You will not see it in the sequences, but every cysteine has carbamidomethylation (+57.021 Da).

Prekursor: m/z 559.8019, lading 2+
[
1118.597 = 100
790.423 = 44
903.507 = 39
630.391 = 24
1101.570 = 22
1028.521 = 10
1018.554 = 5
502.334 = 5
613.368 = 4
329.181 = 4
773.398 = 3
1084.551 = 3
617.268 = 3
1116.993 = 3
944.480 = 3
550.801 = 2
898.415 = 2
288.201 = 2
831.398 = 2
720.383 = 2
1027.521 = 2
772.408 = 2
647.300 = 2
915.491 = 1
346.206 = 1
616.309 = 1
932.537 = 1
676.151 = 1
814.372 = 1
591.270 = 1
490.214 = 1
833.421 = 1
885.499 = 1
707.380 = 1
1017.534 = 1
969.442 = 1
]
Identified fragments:
288.201: y(2) +IR
502.334: y(3) +K[hydroxyisobutyryl]
630.391: y(4) +Q
790.423: y(5) +C
903.507: y(6) +L
1017.534: y(7) +N
329.181: b(3) +TNL
617.268: b(5) +CQ
831.398: b(6) +K[hydroxyisobutyryl]
944.480: b(7) +I
613.368: y(4)-NH3
773.398: y(5)-NH3
814.372: b(6)-NH3
550.801: prec-H2O^2
1118.597: prec
616.309: internal-LCQK[hydroxyisobutyryl]
Top candidate: TNLCQK[hydroxyisobutyryl]IR 90%
Mods: hydroxyisobutyrylation on K6
Elemental formula: C46H83N15O15S
Precursor mass error: -1.9 ppm
Bond coverage: 7 of 7
Species: Mus musculus

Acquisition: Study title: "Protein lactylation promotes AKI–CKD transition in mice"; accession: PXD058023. The analysed material came from Mus musculus. Protein cleavage by trypsin. MS instrument: timsTOF Pro. Charge deconvolution was applied to those fragments whose charge was readable.